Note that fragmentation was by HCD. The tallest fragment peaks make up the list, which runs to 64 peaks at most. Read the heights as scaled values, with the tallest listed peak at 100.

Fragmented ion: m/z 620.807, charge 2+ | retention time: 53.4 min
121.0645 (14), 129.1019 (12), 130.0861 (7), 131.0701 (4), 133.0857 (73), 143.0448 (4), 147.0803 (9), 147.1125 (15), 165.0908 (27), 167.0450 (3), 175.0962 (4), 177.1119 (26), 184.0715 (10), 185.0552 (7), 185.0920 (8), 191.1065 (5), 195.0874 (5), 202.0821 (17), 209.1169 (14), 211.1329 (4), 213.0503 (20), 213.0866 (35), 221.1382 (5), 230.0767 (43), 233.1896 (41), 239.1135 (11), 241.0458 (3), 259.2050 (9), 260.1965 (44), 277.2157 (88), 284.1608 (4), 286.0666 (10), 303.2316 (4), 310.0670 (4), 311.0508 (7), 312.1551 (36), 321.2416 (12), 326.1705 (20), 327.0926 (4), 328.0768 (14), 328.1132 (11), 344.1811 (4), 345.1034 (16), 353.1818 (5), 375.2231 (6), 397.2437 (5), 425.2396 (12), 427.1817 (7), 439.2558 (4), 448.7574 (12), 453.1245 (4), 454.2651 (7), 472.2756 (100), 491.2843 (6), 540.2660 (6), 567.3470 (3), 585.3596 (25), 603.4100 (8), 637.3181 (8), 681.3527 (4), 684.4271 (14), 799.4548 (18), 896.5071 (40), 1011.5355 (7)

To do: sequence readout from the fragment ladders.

For the precursor at m/z 620.807 in charge state 2+, the neutral mass is 1239.599 Da.

Take water plus a proton (19.018) as the start and read the y series from the C-terminus:
y1 147.1125: +128.0947 = K
y2 260.1965: +113.0840 = L/I
y3 375.2231: +115.0266 = D
y4 472.2756: +97.0525 = P
y5 585.3596: +113.0840 = L/I
y6 684.4271: +99.0675 = V
y7 799.4548: +115.0277 = D
y8 896.5071: +97.0523 = P
y9 1011.5355: +115.0284 = D
The gap from the last y ion to the whole peptide (MH+) is 229.07, which corresponds to a gap consistent with D + N

From the N-terminus, the b series, with one proton (1.007) as its origin:
b2 230.0767: +229.0694 = a gap consistent with D + N
b3 345.1034: +115.0267 = D

Result: [gap 229.0694]DPDVLPDLK, incomplete where a mass is shown. L stands for leucine or isoleucine, which have the same mass.

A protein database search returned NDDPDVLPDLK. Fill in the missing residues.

229.0694 = ND (calculated 229.070)
Whole peptide: calculated 1239.598 Da, measured 1239.599.

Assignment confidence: near certain, 99%
Marked peaks:
y1-H2O	129.10
y1-NH3	130.09
y1	147.11
internal-DP-CO	185.09
a2	202.08
b2-NH3	213.05
internal-DP	213.09
b2	230.08
y2	260.20
internal-PDV	312.16
internal-LPD	326.17
b3-H2O	327.09
b3-NH3	328.08
internal-DDP	328.11
b3	345.10
y3	375.22
internal-PDVL	425.24
internal-DPDV	427.18
internal-LPDL	439.26
y8++	448.76
y4-H2O	454.27
y4	472.28
y5-H2O	567.35
y5	585.36
internal-PDVLPD	637.32
y6	684.43
y7	799.45
y8	896.51
y9	1011.54